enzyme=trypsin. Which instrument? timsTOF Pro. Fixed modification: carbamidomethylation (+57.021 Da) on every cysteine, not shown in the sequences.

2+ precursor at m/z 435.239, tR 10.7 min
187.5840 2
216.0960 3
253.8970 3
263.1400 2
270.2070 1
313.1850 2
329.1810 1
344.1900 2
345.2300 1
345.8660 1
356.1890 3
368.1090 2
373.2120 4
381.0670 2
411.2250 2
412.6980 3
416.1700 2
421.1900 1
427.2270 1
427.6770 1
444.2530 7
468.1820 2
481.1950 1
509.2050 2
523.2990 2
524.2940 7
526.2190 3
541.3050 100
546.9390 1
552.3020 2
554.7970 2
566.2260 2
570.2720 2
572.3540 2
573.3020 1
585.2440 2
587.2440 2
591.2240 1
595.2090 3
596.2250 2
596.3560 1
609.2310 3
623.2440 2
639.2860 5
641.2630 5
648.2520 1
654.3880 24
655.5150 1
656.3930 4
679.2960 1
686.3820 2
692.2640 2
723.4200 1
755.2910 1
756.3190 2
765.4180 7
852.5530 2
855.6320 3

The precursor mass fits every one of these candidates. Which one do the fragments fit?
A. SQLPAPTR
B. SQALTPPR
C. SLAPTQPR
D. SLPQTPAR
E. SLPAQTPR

It's A: SQLPAPTR.

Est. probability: 98%
Identified fragments:
- 373.2120: y3
- 444.2530: y4
- 541.3050: y5
- 654.3880: y6
- 216.0960: b2
- 329.1810: b3
- 356.1890: y3-NH3
- 427.2270: y4-NH3
- 523.2990: y5-H2O
- 765.4180: y7-NH3